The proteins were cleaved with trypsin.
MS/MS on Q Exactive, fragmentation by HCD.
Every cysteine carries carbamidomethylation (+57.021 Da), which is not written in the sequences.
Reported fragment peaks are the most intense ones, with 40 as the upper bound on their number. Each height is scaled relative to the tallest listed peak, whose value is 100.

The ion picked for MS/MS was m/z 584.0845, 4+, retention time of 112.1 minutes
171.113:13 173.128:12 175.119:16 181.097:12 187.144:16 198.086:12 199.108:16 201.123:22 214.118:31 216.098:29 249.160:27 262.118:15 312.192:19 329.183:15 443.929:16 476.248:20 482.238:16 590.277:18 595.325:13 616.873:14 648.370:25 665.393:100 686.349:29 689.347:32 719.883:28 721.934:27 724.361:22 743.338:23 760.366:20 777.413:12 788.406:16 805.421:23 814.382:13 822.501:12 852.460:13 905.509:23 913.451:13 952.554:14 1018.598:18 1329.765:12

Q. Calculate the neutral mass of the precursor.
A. Neutral mass = 4 × (m/z − 1.00728) = 2332.309 Da.

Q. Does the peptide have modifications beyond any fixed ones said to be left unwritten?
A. Nope.

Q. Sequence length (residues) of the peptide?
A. 20 amino acid residues.

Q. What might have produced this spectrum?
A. {"QSLFSQSLLPTILKEPFKEK": "near certain, 99%"}

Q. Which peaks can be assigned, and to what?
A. y11++ at 665.393; b2 at 216.098; y12++ at 721.934; y5 at 648.370; y7 at 905.509; int. SL at 201.123; b7-H2O at 760.366; b4 at 476.248; int. LPT at 312.192; y8 at 1018.598; int. PT at 199.108; y11+++ at 443.929; b3 at 329.183; int. PT-CO at 171.113; int. PT-H2O at 181.097; b2-H2O at 198.086; int. SL-CO at 173.128; y11 at 1329.765; y6 at 777.413

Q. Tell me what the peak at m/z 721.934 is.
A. The ion at m/z 721.934 is y12++, corresponding to the last 12 residues (LPTILKEPFKEK), charge 2+.

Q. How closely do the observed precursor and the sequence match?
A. The calculated m/z comes out at 584.0833, for an error of +2.0 ppm.